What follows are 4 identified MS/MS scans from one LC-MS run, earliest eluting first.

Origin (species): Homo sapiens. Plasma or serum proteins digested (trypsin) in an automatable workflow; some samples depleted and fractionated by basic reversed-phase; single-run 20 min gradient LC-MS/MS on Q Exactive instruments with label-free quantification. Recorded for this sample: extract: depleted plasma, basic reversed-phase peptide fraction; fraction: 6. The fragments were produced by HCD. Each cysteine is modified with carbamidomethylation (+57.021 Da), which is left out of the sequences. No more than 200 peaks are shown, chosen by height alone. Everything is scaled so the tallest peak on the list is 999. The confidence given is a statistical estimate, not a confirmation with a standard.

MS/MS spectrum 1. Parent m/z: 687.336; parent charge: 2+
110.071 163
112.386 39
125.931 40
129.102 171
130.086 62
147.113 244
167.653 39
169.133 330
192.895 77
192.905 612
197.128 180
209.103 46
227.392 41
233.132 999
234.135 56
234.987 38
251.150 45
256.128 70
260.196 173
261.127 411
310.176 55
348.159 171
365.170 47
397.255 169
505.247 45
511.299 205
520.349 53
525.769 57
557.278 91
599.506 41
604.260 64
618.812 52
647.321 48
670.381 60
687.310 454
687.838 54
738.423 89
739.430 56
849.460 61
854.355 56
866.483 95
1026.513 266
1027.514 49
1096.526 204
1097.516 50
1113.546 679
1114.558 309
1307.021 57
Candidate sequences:
1) M[+15.9949]LSCQNLNHLK	confident, 99%
Fragment assignments:
110.071: imm H
129.102: y1-H2O
130.086: y1-NH3
147.113: y1
197.128: b2-CH4SO
233.132: a2
234.135: a2 13C
251.150: int. HL
260.196: y2
261.127: b2
348.159: b3
397.255: y3
505.247: y8-NH3++
511.299: y4
557.278: y9++
738.423: y6
739.430: y6 13C
849.460: y7-NH3
866.483: y7
1026.513: y8
1027.514: y8 13C
1096.526: y9-NH3
1113.546: y9
1114.558: y9 13C

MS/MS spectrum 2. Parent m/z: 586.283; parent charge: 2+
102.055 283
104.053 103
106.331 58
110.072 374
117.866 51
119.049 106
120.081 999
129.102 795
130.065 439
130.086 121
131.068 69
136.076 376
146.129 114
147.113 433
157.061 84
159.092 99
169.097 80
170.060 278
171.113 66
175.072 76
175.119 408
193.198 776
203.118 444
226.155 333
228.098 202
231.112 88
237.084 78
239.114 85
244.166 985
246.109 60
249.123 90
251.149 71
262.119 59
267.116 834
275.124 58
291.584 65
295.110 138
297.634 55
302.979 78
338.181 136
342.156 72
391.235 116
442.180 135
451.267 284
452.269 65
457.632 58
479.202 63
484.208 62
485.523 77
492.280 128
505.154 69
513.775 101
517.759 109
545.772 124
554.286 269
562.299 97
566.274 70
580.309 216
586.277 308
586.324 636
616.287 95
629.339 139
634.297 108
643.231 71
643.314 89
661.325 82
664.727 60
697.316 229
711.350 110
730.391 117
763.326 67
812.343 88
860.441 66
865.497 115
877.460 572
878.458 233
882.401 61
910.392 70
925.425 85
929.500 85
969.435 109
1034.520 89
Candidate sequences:
1) M[+15.9949]FFTHTFPK	confident, 99%
Fragment assignments:
104.053: imm M
110.072: imm H
120.081: imm F
129.102: y1-H2O
130.086: y1-NH3
147.113: y1
226.155: y2-H2O
231.112: b2-CH4SO
244.166: y2
267.116: a2
295.110: b2
391.235: y3
442.180: b3
492.280: y4
554.286: parent-CH4SO++
616.287: b5-CH4SO
629.339: y5
730.391: y6
763.326: b6-H2O
860.441: y7-NH3
877.460: y7
878.458: y7 13C
910.392: b7-H2O

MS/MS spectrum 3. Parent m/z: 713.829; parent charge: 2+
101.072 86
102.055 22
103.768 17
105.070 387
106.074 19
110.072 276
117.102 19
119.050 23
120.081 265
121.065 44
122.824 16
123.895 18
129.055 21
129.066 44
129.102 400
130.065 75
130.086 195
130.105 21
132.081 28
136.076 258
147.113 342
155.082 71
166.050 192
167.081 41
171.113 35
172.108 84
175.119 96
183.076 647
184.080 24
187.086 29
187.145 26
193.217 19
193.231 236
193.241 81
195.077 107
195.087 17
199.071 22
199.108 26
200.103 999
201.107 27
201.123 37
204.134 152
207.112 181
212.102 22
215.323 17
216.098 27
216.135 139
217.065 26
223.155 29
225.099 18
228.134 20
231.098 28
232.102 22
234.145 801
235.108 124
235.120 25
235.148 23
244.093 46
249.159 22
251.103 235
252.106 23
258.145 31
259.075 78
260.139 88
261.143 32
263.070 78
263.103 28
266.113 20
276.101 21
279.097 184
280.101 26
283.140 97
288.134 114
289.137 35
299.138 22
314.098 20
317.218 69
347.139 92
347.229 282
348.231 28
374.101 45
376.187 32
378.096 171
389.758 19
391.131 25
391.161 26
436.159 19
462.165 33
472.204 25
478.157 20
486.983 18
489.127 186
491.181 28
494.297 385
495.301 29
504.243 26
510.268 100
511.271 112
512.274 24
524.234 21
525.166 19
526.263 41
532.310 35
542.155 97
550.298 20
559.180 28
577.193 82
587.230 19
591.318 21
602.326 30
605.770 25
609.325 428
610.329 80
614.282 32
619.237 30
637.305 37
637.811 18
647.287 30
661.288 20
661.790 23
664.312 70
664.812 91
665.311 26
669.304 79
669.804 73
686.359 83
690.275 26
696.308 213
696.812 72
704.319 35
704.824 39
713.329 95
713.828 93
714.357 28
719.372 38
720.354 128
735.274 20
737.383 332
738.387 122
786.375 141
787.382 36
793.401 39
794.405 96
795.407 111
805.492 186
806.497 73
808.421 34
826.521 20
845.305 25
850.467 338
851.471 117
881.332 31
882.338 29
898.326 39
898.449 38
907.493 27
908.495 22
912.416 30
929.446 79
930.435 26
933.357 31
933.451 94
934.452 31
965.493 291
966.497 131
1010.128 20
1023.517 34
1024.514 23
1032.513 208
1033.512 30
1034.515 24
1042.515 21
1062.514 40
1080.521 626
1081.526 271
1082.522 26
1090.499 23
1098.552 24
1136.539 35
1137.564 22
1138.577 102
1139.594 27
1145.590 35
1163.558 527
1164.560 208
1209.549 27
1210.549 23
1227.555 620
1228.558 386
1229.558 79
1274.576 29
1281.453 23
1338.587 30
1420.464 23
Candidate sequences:
1) AQM[+15.9949]DDLQDFLSK	confident, 99%
Fragment assignments:
101.072: imm Q
120.081: imm F
129.102: y1-H2O
130.086: y1-NH3
130.105: y1-H2O 13C
147.113: y1
172.108: a2
183.076: b2-NH3
184.080: b2-NH3 13C
200.103: b2
201.107: b2 13C
201.123: int. LS
216.098: int. QD-CO
216.135: y2-H2O
234.145: y2
235.108: int. DF-CO
235.148: y2 13C
244.093: int. QD
263.070: int. M[+15.9949]D
263.103: int. DF
276.101: int. QM[+15.9949]
283.140: b3-CH4SO
347.139: b3
347.229: y3
348.231: y3 13C
376.187: int. DFL
378.096: int. M[+15.9949]DD
391.131: int. QM[+15.9949]D
391.161: int. QDF
462.165: b4
472.204: int. DDLQ
491.181: int. M[+15.9949]DDL
494.297: y4
495.301: y4 13C
504.243: int. LQDF
559.180: b5-H2O
577.193: b5
591.318: y5-H2O
605.770: y10-NH3++
609.325: y5
610.329: y5 13C
614.282: y10++
669.304: y11-H2O++
669.804: y11-H2O++ 13C
690.275: b6
704.824: parent-H2O++
713.828: parent++
719.372: y6-H2O
720.354: y6-NH3
737.383: y6
738.387: y6 13C
850.467: y7
851.471: y7 13C
933.357: b8
965.493: y8
966.497: y8 13C
1062.514: y9-H2O
1080.521: y9
1081.526: y9 13C
1082.522: y9 13C2
1163.558: y10-CH4SO
1164.560: y10-CH4SO 13C
1209.549: y10-H2O
1210.549: y10-H2O 13C
1227.555: y10
1228.558: y10 13C
1229.558: y10 13C2
1338.587: y11-NH3

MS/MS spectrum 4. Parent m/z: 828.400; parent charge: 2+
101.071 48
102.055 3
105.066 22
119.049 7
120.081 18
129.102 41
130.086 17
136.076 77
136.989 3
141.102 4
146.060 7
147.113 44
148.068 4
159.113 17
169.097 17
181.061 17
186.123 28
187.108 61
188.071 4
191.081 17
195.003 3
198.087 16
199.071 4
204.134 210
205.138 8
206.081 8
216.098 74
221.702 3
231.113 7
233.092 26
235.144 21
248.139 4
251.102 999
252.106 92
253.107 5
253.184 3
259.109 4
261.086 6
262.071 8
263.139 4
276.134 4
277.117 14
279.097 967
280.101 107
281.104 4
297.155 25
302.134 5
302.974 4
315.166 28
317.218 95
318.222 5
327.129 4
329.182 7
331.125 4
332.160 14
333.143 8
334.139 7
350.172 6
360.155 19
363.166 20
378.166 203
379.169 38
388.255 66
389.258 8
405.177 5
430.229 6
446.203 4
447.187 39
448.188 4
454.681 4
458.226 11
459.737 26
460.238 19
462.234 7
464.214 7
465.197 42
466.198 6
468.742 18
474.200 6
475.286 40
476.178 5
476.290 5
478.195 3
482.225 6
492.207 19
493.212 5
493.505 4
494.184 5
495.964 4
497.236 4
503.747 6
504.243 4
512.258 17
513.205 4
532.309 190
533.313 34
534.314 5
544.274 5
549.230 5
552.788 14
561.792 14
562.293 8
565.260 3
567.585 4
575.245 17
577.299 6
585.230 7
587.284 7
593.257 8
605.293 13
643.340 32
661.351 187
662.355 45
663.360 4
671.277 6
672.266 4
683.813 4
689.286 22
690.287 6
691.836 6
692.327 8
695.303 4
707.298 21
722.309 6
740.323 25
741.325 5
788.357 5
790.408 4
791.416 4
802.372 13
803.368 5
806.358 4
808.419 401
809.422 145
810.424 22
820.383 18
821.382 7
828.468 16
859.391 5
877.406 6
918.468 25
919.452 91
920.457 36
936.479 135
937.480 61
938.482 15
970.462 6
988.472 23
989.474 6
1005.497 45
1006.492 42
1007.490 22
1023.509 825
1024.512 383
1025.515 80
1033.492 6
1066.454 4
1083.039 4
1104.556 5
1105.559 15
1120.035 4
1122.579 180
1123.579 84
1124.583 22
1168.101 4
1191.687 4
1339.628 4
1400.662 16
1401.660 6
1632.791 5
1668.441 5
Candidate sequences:
1) [+42.0106]-GRDYVSQFEGSALGK	confident, 99%
Fragment assignments:
101.071: imm Q
102.055: imm E
120.081: imm F
129.102: y1-H2O
130.086: y1-NH3
136.076: imm Y
147.113: y1
186.123: y2-H2O
187.108: y2-NH3
198.087: int. SQ-H2O
204.134: y2
205.138: y2 13C
216.098: int. SQ
235.144: int. YV-CO
248.139: int. QF-CO
251.102: int. DY-CO
252.106: int. DY-CO 13C
253.107: int. DY-CO 13C2
259.109: int. FE-H2O
263.139: int. YV
276.134: int. QF
277.117: int. FE
279.097: int. DY
280.101: int. DY 13C
281.104: int. DY 13C2
297.155: int. VSQ-H2O
315.166: int. VSQ
317.218: y3
318.222: y3 13C
329.182: int. GSAL
332.160: int. YVS-H2O
334.139: int. FEG
350.172: int. YVS
363.166: int. SQF
378.166: int. DYV
379.169: int. DYV 13C
388.255: y4
389.258: y4 13C
405.177: int. QFE
459.737: y9-H2O++
460.238: y9-H2O++ 13C
462.234: int. VSQF
465.197: int. DYVS
466.198: int. DYVS 13C
468.742: y9++
475.286: y5
476.290: y5 13C
492.207: int. SQFE
493.212: int. SQFE 13C
503.747: y10-NH3++
504.243: y10-NH3++ 13C
512.258: y10++
532.309: y6
533.313: y6 13C
534.314: y6 13C2
552.788: y11-H2O++
561.792: y11++
562.293: y11++ 13C
643.340: y7-H2O
661.351: y7
662.355: y7 13C
663.360: y7 13C2
691.836: y13-H2O++
692.327: y13-NH3++
790.408: y8-H2O
808.419: y8
809.422: y8 13C
810.424: y8 13C2
918.468: y9-H2O
919.452: y9-NH3
920.457: y9-NH3 13C
936.479: y9
937.480: y9 13C
938.482: y9 13C2
1005.497: y10-H2O
1006.492: y10-H2O 13C
1007.490: y10-H2O 13C2
1023.509: y10
1024.512: y10 13C
1025.515: y10 13C2
1105.559: y11-NH3
1122.579: y11
1123.579: y11 13C
1124.583: y11 13C2
1400.662: y13
1401.660: y13 13C